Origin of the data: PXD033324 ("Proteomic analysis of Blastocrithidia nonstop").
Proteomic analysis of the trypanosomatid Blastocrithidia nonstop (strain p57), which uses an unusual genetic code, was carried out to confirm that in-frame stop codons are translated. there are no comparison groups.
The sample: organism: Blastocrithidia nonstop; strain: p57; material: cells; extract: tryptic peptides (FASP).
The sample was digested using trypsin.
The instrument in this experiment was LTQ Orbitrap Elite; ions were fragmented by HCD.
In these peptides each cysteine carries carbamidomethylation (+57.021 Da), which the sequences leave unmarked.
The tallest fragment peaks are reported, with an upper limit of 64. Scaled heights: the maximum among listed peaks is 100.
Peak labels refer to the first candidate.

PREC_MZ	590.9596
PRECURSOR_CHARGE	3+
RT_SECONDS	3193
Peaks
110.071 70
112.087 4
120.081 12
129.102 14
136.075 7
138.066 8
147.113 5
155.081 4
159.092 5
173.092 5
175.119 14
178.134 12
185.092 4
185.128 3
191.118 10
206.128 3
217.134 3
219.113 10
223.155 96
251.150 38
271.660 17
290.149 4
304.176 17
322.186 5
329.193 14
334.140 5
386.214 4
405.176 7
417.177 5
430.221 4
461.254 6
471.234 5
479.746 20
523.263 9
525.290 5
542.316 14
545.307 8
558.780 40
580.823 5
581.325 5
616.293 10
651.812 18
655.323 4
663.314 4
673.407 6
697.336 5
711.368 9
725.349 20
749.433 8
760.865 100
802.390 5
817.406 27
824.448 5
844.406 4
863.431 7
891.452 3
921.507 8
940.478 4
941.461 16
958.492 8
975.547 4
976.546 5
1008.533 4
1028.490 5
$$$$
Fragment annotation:
- y1, 175.119
- y3, 329.193
- y5, 542.316
- y5++, 271.660
- y9, 958.492
- y9++, 479.746
- y10++, 523.263
- y11++, 558.780
- y12++, 616.293
- y13++, 651.812
- y14++, 725.349
- y15++, 760.865
- y16++, 817.406
- b2, 251.150
- b3, 322.186
- b6, 655.323
- y5-NH3, 525.290
- y7-NH3, 697.336
- y8-NH3, 844.406
- y9-NH3, 941.461
- y9-NH3++, 471.234
- y10-NH3, 1028.490
- b3-H2O, 304.176
- a2, 223.155
- int PG, 155.081
- int SP, 185.092
- int IA, 185.128
- int AF-CO, 191.118
- int AF, 219.113
- int AFA, 290.149
- int FAD, 334.140
- int AFAD, 405.176
- int PFGN[Deamidated], 417.177
- imm H, 110.071
- imm R-NH3, 112.087
- imm F, 120.081
What it could be:
1. HIAFADASPFGN[Deamidated]GRPGR (0.99)
Intensity explained: 80%